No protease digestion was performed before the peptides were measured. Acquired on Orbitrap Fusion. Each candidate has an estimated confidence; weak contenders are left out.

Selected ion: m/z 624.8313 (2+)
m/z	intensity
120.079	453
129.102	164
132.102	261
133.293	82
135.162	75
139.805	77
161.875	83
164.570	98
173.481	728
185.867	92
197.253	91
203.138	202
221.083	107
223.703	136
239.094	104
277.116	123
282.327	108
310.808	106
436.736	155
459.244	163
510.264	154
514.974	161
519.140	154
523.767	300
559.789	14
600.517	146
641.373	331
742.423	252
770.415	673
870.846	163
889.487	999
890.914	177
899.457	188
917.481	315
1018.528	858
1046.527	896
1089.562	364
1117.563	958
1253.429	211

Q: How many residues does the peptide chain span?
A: 10 residues long.

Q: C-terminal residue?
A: L/I (leucine or isoleucine).

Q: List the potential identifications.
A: KQRIDEFEAL - very strong

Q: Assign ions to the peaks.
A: immonium F at 120.08; y1+ at 132.10; y2+ at 203.14; int(EF) at 277.12; b7++ at 459.24; b8++ at 523.77; b5+ at 641.37; a6+ at 742.42; b6+ at 770.42; a7+ at 889.49; b7+ at 917.48; a8+ at 1018.53; b8+ at 1046.53; a9+ at 1089.56; b9+ at 1117.56

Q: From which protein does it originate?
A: Ezrin (EZR, P15311), residues 577 to 586.

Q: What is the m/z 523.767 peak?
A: The peak at m/z 523.767 is assigned to b8++, which represents the first 8 residues (KQRIDEFE), charge 2+.

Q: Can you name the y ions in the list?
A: y1 and y2.